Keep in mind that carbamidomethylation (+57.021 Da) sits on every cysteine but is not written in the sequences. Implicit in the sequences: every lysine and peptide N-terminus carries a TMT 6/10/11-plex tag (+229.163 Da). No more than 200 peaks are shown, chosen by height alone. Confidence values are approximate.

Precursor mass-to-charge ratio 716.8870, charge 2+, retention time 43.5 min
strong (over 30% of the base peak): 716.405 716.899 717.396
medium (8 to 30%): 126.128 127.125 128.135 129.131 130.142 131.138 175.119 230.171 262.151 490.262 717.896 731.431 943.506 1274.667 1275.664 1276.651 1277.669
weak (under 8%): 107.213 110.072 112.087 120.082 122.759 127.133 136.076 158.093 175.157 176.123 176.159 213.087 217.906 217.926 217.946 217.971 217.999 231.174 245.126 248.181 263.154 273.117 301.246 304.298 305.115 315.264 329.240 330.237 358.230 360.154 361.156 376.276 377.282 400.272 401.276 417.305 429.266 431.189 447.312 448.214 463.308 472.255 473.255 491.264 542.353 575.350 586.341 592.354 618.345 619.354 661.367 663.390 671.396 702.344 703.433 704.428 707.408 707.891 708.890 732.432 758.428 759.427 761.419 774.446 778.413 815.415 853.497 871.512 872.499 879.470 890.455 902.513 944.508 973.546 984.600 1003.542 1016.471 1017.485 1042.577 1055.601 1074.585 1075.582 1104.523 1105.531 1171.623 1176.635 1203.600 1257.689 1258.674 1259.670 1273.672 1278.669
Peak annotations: 112.087 [imm(R-NH3)], 126.128 [reporter], 127.125 [reporter], 127.133 [reporter], 128.135 [reporter], 129.131 [reporter], 130.142 [reporter], 131.138 [reporter], 158.093 [y1-NH3], 175.119 [y1], 176.123 [y1 13C], 230.171 [cleaved tag], 231.174 [cleaved tag 13C], 245.126 [y2-NH3], 262.151 [y2], 263.154 [y2 13C], 301.246 [a1], 329.240 [b1], 400.272 [b2], 401.276 [b2 13C], 472.255 [y4-H2O], 490.262 [y4], 491.264 [y4 13C], 618.345 [b3], 619.354 [b3 13C], 702.344 [y6], 703.433 [a4], 707.891 [p-H2O 2+], 731.431 [b4], 732.432 [b4 13C], 815.415 [y7], 943.506 [b6], 944.508 [b6 13C], 1016.471 [y8-NH3], 1042.577 [b7], 1104.523 [y9], 1105.531 [y9 13C], 1171.623 [b8]
Assignment: VAW[Dioxidation]IPDVESR
How sure: 0.90
Formula: C61[13C]4H102N15[15N]O20 | Monoisotopic mass: 1431.7561 Da | Precursor error: +2.3 ppm | Backbone bonds with an ion: 8 of 9 | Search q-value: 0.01 | Organism: Rattus norvegicus | Neutral mass: 1431.759 Da | Order not fixed by the main ion series: P5-D6

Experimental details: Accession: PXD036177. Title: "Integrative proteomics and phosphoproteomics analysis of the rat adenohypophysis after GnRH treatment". The sample comes from Rattus norvegicus. Conditions of this sample: material: adenohypophysis; multiplexed conditions: negative control and GnRH (gonadorelin) treated. The enzyme used for digestion was trypsin. Instrument and fragmentation method: Q Exactive HF, HCD.